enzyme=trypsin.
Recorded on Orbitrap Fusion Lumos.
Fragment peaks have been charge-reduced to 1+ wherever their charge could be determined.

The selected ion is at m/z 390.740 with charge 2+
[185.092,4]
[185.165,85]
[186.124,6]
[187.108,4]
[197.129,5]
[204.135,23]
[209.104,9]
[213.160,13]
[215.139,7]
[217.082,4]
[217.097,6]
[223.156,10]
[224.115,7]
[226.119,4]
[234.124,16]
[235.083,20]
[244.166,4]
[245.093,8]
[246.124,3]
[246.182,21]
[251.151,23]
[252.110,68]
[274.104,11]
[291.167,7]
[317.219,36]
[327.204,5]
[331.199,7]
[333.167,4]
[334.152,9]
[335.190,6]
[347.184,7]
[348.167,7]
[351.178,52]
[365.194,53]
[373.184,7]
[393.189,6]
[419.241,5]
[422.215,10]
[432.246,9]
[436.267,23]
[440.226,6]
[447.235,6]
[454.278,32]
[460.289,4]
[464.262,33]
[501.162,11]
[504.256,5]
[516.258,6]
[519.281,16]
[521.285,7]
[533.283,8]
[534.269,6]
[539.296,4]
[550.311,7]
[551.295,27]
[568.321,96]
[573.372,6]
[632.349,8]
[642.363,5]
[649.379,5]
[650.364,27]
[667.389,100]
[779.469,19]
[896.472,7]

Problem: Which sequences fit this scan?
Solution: IVNHLGK, 0.99

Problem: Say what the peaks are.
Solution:
ion	m/z
a2	185.165
y2-H2O	186.124
y2-NH3	187.108
y2	204.135
b2	213.160
internal-HL-CO	223.156
internal-NH-CO	224.115
internal-HL	251.151
internal-NH	252.110
y3	317.219
b3	327.204
internal-VNH	351.178
internal-NHL	365.194
internal-NHLG	422.215
y4-H2O	436.267
b4-NH3	447.235
y4	454.278
b4	464.262
y5-NH3	551.295
y5	568.321
y6-NH3	650.364
y6	667.389

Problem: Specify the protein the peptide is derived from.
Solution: T-complex protein 1 subunit theta (CCT8, P47079), residues 55 to 61.